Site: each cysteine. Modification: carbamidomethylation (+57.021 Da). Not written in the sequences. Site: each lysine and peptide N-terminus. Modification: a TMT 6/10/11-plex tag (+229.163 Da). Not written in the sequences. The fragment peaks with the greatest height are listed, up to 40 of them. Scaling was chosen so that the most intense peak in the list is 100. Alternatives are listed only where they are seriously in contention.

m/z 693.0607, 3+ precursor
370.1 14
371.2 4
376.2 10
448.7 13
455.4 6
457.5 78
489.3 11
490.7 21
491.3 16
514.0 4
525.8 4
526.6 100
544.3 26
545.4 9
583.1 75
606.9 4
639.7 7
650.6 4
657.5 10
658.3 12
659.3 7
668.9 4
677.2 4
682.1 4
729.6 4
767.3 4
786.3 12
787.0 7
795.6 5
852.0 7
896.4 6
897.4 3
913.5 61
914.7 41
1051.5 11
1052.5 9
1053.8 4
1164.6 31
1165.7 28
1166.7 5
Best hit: PEPELNAAIPSANPAK
ID confidence: secure, 99%
Chemical formula: C87[13C]8H155N21[15N]2O28
Theoretical neutral mass: 2076.1621 Da
Share of listed intensity explained: 72%
Protein match: Programmed cell death 6-interacting protein (PDCD6IP, Q8WUM4)
Measured neutral mass: 2076.160 Da
Residues whose order the peaks leave open: P1-A7, P10-A12, P14-A15
Assignments: y1+ = 376.2; y7++ = 457.5; b7++ = 490.7; y8++ = 514.0; b8++ = 526.6; y3+ = 544.3; y3+ isotope = 545.4; b9++ = 583.1; y4+ = 658.3; y4+ isotope = 659.3; y7-NH3+ = 896.4; y7-NH3+ isotope = 897.4; y7+ = 913.5; b8+ = 1051.5; b8+ isotope = 1052.5; b9+ = 1164.6; b9+ isotope = 1165.7

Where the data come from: Species sampled: Homo sapiens. Conditions of this sample: material: cells (streptavidin-enriched proximity-labeled proteins); genotype: doxycycline-inducible AT1R-APEX overexpression; extract: biotin-streptavidin enrichment; method: TMT multiplexed labeling, Orbitrap. The protease here was trypsin. The spectra were recorded with CID fragmentation. Fragment tolerance: 0.5 m/z.